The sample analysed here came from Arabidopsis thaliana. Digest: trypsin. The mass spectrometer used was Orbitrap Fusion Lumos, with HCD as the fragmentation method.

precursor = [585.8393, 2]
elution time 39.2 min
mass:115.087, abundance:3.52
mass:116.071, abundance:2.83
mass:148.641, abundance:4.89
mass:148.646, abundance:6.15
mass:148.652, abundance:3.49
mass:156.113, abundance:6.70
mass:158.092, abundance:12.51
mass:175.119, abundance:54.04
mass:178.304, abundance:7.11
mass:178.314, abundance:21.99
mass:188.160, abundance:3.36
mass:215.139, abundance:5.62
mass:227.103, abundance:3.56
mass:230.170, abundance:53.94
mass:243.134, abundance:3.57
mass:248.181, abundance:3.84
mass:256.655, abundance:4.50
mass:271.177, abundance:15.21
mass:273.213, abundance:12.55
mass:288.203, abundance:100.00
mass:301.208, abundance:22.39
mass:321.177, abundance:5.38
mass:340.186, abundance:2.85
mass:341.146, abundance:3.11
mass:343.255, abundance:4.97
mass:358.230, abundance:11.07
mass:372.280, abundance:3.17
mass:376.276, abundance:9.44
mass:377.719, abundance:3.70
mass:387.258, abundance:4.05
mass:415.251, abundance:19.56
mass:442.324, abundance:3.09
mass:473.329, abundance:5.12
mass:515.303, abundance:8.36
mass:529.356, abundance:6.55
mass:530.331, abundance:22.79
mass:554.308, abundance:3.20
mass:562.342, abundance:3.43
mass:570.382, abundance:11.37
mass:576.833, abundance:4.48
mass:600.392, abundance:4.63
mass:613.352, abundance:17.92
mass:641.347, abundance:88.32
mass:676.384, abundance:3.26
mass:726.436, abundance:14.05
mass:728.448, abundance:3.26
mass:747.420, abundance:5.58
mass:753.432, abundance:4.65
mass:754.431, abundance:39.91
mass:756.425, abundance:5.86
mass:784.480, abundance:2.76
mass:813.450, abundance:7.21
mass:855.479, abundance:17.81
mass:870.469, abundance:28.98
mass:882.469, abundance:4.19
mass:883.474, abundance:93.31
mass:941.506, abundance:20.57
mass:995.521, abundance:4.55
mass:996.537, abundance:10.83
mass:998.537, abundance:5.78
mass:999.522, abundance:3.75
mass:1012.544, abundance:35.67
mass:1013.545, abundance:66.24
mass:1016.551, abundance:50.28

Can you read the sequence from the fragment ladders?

The precursor ion (m/z 585.8393, charge 2+) has a neutral mass of 1169.664 Da.

Stepping through the y ions from the C-terminus, beginning from water plus a proton (19.018):
y1 175.119: +156.101 = R
y2 288.203: +113.084 = L/I
y4 530.331: +242.128 = a gap that could be E + L/I
y6 756.425: +226.094 = a gap that could be E + P
y7 813.450: +57.025 = G
y8 870.469: +57.019 = G
Subtract the last y ion from the whole peptide (MH+): 300.20 = A with the terminal +229.16

We read the b series from the N-terminus, starting from a proton (1.007):
b1 301.208: +300.201 = A with the terminal +229.16
b2 358.230: +57.022 = G
b3 415.251: +57.021 = G
b5 641.347: +226.096 = a gap that could be E + P
b6 754.431: +113.084 = L/I
b7 883.474: +129.043 = E
What is left from the last b ion to MH+ less water: 269.19 = a gap that could be L/I + R

What the steps support is (tmt)-AGG[226.096 Da]LELR; they leave the rest open. Each L may be isoleucine.

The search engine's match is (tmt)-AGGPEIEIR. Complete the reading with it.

The gap of 226.096 is PE, calculated 226.095.
Peptide mass: 1169.661 Da (calculated).

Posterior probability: 99%
Fragment annotation: 158.092: y1-17 | 175.119: y1 | 215.139: EI-28 internal | 227.103: PE internal | 230.170: tag ion | 243.134: EI internal | 271.177: y2-17 | 273.213: a1 | 288.203: y2 | 301.208: b1 | 340.186: PEI internal | 341.146: GGPE internal | 358.230: b2 | 387.258: a3 | 415.251: b3 | 530.331: y4 | 576.833: precursor-18^2+ | 613.352: a5 | 641.347: b5 | 726.436: a6 | 754.431: b6 | 756.425: y6 | 813.450: y7 | 855.479: a7 | 870.469: y8 | 883.474: b7